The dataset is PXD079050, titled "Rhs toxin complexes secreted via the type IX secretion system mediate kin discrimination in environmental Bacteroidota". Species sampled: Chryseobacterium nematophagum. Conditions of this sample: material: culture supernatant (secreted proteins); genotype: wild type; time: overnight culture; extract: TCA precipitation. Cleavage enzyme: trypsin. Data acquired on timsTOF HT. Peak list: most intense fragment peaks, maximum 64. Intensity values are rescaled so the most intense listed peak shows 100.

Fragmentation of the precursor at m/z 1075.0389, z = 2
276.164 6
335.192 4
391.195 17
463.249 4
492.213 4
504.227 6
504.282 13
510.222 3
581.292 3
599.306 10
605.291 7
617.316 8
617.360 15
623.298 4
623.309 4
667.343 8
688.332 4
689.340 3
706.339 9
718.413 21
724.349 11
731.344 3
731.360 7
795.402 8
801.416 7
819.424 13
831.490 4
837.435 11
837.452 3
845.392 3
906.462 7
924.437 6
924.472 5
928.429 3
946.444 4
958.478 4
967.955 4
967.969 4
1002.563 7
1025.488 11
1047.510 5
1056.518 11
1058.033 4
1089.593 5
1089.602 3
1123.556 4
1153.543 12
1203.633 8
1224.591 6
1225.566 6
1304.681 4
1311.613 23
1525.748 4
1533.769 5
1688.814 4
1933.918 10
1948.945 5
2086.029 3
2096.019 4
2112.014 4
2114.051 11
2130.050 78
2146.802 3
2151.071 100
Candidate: LSDTSINNTNSGNLTLIDTR - confident, 99%
Modified residues: none; Molecular formula: C87H149N27O36; Monoisotopic mass: 2148.0659 Da; Mass error: -1.2 ppm; Matched intensity: 24%; Cleavages seen: 14 of 19; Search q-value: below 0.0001; Precursor neutral mass: 2148.063 Da
What each peak is:
- 718.413: y6
- 391.195: y3
- 617.360: y5
- 504.282: y4
- 599.306: b6-H2O
- 1203.633: y11
- 617.316: b6
- 731.360: b7
- 1002.563: y9
- 504.227: b5
- 276.164: y2
- 1089.593: y10
- 1948.945: y18
- 1304.681: y12
- 946.444: b9
- 831.490: y7
- 928.429: b9-H2O
- 845.392: b8
Likely co-fragmented peptide: LTSGTYTLSAQTEQGFQSTK [z=2] - y3 335.192, y4 463.249, y6 667.343, b7 724.349, y7 795.402, b8 837.435, y8 924.437, b9 924.472, y9 1025.488, y10 1153.543, y11 1224.591, y12 1311.613, y14 1525.748, y15 1688.814, y18 1933.918